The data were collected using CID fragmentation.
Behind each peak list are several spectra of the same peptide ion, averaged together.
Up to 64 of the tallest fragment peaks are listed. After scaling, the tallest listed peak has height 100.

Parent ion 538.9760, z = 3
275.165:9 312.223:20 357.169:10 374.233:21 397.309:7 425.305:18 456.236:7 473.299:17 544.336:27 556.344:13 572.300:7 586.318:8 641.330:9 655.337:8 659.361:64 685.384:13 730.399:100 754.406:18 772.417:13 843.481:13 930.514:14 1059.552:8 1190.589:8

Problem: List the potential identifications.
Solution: {"VVLIMESIADAVVQK": 0.99}

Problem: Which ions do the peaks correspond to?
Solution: y2 (275.165); b3 (312.223); ADAV internal (357.169); y3 (374.233); a4 (397.309); b4 (425.305); y4 (473.299); y5 (544.336); b5 (556.344); y6 (659.361); b6 (685.384); y7 (730.399); b7-H2O (754.406); b7 (772.417); y8 (843.481); y9 (930.514); y10 (1059.552); y11 (1190.589)

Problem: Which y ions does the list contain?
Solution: y2, y3, y4, y5, y6, y7, y8, y9, y10 and y11.

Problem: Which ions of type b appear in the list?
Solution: b3, b4, b5, b6 and b7.